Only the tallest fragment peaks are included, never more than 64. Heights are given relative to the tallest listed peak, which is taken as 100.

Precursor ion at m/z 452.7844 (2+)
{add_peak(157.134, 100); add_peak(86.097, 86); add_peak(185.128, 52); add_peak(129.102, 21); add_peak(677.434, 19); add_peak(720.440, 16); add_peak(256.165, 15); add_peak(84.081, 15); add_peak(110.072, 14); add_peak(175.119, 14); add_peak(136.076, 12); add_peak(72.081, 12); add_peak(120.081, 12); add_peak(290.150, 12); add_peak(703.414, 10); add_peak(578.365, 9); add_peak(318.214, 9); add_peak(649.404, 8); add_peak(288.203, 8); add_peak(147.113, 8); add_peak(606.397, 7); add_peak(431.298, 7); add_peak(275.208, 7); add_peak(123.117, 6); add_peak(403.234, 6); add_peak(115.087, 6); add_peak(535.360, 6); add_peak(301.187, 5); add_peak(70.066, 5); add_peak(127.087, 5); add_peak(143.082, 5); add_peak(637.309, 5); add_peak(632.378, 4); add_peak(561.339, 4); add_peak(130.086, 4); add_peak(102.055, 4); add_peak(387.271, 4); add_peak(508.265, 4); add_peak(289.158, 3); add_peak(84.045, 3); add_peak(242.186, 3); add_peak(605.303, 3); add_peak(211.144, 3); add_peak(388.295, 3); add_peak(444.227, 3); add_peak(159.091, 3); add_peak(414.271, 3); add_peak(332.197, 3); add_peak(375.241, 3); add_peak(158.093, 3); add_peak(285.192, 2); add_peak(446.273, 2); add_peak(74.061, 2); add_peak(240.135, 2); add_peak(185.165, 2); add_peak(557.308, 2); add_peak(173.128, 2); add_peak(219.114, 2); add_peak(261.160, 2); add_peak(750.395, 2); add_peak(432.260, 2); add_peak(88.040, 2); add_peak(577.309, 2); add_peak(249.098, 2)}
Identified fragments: 84.081 = imm(K-NH3) | 86.097 = imm(L/I) | 115.087 = int AA-CO | 120.081 = imm(F) | 129.102 = y1-H2O | 130.086 = y1-NH3 | 143.082 = int AA | 147.113 = y1 | 157.134 = a2 | 185.128 = b2 | 219.114 = int AF | 256.165 = b3 | 261.160 = int FL | 285.192 = int LK(carb) | 290.150 = int AAF | 301.187 = y2-NH3 | 318.214 = y2 | 332.197 = int AFL | 403.234 = int LAAF | 414.271 = y3-NH3 | 431.298 = y3 | 432.260 = int FLK(carb) | 561.339 = y4-NH3 | 578.365 = y4 | 632.378 = y5-NH3 | 649.404 = y5 | 703.414 = y6-NH3 | 720.440 = y6
Proposed sequence: ALAAFLK(carb)K
How sure: high
Mods: carbamylation on K7
Elemental formula: C43H73N11O10
Monoisotopic mass: 903.5542 Da
Mass error: +0.1 ppm
Bond coverage: 6 of 7
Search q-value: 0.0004
Source protein: Small ribosomal subunit protein eS19 (RPS19, P39019)
Residues: 17-24
Protein's organism: Homo sapiens
Observed mass: 903.554 Da
Residues the ladder does not order: A1-L2

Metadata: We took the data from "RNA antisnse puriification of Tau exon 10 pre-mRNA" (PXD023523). The sample was obtained from Homo sapiens. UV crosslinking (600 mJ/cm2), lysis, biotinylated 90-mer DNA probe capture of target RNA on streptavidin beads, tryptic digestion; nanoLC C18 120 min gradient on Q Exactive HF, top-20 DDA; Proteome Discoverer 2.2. The sample: strain: SH-SY5Y; material: cells; genotype: stably expressing Tau minigene; treatment: Tau minigene pre-mRNA probe pull-down; extract: RNA antisense purification after UV crosslinking. The protease used was trypsin. These are HCD spectra acquired on Q Exactive HF.